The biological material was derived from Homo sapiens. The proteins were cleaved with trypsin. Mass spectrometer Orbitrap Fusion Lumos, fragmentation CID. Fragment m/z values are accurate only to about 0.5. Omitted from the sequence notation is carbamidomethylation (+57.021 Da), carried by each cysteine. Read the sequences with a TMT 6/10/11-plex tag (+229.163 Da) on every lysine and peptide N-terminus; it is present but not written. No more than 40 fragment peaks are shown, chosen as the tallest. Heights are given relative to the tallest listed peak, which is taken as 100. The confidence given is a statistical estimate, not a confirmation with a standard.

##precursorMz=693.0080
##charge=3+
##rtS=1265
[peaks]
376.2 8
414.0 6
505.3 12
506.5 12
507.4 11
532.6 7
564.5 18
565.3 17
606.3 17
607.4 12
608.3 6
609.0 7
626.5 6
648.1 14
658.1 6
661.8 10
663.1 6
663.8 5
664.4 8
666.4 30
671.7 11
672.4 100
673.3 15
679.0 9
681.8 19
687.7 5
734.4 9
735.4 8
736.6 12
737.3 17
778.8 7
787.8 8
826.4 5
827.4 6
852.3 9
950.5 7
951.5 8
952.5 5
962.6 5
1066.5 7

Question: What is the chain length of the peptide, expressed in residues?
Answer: Its length is 13 residues.

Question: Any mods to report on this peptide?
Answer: Yes, as follows: oxidation on M2.

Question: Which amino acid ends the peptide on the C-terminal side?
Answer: It is lysine (K).

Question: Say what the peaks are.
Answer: 376.2 = y1; 505.3 = y2; 564.5 = b7^2+; 606.3 = y3; 626.5 = y8^2+; 672.4 = b9^2+; 734.4 = y4; 736.6 = b10^2+; 826.4 = b5; 950.5 = y6

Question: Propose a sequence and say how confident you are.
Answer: QM(ox)PSHWDSEQTEK, near certain

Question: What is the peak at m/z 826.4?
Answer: The ion b5 accounts for m/z 826.4: the first 5 residues (QMPSH), charge 1+.

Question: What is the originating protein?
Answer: PHD finger protein 12 (PHF12, Q96QT6), residues 451 to 463.

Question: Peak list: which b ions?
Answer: b5, b7, b9 and b10.